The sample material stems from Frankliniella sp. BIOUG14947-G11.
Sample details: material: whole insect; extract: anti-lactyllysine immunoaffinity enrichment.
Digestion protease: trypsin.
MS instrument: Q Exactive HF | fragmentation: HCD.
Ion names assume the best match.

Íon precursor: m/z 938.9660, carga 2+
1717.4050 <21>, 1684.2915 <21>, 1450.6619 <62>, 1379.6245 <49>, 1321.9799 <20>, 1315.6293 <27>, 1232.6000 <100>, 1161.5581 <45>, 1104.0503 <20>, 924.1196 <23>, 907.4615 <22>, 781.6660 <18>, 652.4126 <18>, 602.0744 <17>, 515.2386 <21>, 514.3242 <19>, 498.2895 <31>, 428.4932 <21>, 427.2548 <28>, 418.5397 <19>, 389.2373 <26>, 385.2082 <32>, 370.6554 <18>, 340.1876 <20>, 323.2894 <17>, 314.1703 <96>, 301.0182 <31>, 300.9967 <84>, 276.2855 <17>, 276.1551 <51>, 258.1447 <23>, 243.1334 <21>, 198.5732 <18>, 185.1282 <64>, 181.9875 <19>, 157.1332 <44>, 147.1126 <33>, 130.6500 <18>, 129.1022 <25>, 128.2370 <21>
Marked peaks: y1 +K (147.1126); y2 +E (276.1551); y3 +I (389.2373); y9 (1161.5581); y10 +A (1232.6000); y11 +M[+15.9949] (1379.6245); y12 +A (1450.6619); b2 +AL (185.1282); b3 +E (314.1703); b4 +L (427.2548); b5 +A (498.2895); y1-18 (129.1022); y2-18 (258.1447); y11-64 (1315.6293); a2 (157.1332); int(LE) (243.1334)
Assignment: ALELAM[+15.9949]ADDK[+72.0211]DNLIEK - 90%
Modifications: oxidation on M6 and lactylation on K10; Elemental formula: C79H133N19O31S; Calculated mass: 1875.9136 Da; Precursor mass error: +2.1 ppm; Explained intensity: 57%; Cleavages seen: 9 of 15; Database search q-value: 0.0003; Residues whose order the peaks leave open: A1-L2, D8-L13